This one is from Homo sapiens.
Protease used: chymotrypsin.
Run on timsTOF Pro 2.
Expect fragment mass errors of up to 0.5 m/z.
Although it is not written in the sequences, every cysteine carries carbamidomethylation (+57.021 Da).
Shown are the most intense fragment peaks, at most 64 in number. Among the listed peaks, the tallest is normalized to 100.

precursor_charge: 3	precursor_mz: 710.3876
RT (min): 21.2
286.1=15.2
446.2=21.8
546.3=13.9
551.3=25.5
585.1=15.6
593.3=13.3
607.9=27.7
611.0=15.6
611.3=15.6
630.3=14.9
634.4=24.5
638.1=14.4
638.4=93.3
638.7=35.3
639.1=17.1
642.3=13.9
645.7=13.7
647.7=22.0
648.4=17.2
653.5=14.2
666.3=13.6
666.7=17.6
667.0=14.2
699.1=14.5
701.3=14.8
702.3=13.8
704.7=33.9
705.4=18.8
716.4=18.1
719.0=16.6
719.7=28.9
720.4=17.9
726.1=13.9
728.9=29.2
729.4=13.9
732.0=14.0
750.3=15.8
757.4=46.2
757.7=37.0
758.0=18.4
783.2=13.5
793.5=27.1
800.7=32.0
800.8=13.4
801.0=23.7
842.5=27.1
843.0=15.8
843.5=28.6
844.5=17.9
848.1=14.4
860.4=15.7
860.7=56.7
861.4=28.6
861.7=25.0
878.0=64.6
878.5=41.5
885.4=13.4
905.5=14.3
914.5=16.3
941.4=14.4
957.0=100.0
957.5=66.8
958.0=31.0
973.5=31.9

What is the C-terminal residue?
Leucine or isoleucine, symbol L/I.

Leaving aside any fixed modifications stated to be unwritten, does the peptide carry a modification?
No, nothing to report.

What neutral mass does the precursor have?
First m/z − 1.00728, then × 3: 2128.141 Da.

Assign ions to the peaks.
y6 (716.4) | y8 (973.5) | y9²⁺ (551.3) | y10²⁺ (607.9) | y12²⁺ (728.9) | y14²⁺ (842.5) | y15²⁺ (878.0) | y17²⁺ (957.0) | y17³⁺ (638.4) | b5 (446.2) | b3-H2O (286.1) | precursor-H2O³⁺ (704.7)

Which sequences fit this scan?
SESAAVKEILKEQENRKGL (confident)